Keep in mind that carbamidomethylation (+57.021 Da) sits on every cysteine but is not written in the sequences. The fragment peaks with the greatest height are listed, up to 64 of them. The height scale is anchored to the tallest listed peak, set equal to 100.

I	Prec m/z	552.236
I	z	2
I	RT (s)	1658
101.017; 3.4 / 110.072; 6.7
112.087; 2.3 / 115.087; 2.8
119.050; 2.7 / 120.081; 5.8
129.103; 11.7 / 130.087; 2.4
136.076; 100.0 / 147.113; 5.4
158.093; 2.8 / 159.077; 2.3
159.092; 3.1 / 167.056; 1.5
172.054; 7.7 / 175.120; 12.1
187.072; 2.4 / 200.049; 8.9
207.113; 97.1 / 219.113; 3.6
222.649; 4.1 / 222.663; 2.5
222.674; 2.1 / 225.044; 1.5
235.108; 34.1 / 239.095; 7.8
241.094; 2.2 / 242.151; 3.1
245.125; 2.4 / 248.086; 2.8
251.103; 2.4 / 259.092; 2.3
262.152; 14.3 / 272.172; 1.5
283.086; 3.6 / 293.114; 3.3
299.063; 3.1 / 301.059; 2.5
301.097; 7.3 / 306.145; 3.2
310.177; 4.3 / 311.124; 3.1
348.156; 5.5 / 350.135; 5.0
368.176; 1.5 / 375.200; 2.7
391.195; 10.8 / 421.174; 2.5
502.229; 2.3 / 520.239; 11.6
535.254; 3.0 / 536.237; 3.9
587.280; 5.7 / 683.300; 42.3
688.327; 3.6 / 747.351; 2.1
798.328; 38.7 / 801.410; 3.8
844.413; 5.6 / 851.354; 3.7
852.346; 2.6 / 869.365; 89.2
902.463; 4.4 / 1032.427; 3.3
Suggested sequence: AYADYEESR
Confidence: 99%
PTMs: none
Matched intensity: 75%
Bond coverage: 8 of 8
Source protein: Cleavage stimulation factor subunit 3 (CSTF3, Q12996)
Location: 345-353
Organism: Homo sapiens
Precursor neutral mass: 1102.457 Da
What each peak is: 175.120 y1 | 262.152 y2 | 391.195 y3 | 520.239 y4 | 683.300 y5 | 798.328 y6 | 869.365 y7 | 1032.427 y8 | 235.108 b2 | 306.145 b3 | 421.174 b4 | 158.093 y1-17 | 245.125 y2-17 | 502.229 y4-18 | 851.354 y7-18 | 852.346 y7-17 | 207.113 a2 | 159.077 int(AD-28) | 187.072 int(AD) | 259.092 int(EE) | 293.114 int(YE) | 350.135 int(YAD) | 112.087 imm. R-17 | 136.076 imm. Y

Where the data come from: The sample material stems from Homo sapiens. Conditions of this sample: material: bladder tissue; method: LC-MS/MS, Q Exactive HF. These are HCD spectra.